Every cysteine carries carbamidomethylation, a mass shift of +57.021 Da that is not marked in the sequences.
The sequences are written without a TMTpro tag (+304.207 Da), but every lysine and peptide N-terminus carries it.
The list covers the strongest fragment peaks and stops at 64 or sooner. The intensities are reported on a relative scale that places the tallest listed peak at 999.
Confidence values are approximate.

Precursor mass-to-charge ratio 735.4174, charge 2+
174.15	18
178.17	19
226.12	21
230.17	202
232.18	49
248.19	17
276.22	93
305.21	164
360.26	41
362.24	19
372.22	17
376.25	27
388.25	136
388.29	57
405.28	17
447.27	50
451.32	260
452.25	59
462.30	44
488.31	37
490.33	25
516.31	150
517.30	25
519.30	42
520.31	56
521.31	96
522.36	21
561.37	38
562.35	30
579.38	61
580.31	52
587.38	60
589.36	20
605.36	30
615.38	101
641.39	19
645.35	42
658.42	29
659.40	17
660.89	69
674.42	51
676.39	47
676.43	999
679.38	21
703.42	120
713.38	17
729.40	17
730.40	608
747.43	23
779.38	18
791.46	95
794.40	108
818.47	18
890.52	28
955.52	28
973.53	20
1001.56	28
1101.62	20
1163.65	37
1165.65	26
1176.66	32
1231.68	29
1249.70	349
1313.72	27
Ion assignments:
y1 +K: 451.32
y2 +Q: 579.38
y3 +P: 676.43
y4 +D: 791.46
y5 +V: 890.52
b1 +M(ox): 452.25
b2 +Q: 580.31
b3 +V: 679.38
b4 +D: 794.40
y2-H2O: 561.37
y2-NH3: 562.35
y3-H2O: 658.42
y3-NH3: 659.40
y6-NH3: 1001.56
b2-CH4SO: 516.31
b3-CH4SO: 615.38
b4-CH4SO: 730.40
b6-CH4SO: 955.52
prec-CH4SO++: 703.42
whole tag: 305.21
Potential peptides:
1. M(ox)QVDPQK 99%
Modified residues: oxidation on M1
Theoretical neutral mass: 1468.8205 Da
Share of listed intensity explained: 59%
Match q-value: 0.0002
From protein: Solute carrier family 25 member 3 (Slc25a3, Q8VEM8)
Protein positions: 88-94
Species: Mus musculus
Order not shown by the fragments: none
Likely also present: ATGAAAAEAK (2+, m/z 734.93): y2 522.36, b4 605.36, b5 676.39, b6 747.43, b7 818.47

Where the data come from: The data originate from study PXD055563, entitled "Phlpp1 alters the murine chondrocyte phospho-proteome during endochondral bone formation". Sample origin: Mus musculus. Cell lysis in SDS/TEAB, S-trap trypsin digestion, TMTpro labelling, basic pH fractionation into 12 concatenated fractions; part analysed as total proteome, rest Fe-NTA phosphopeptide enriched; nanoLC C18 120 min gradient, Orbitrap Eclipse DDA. Sample conditions: material: chondrocytes; extract: total protein (unenriched); fraction: 01. Proteins were digested with trypsin.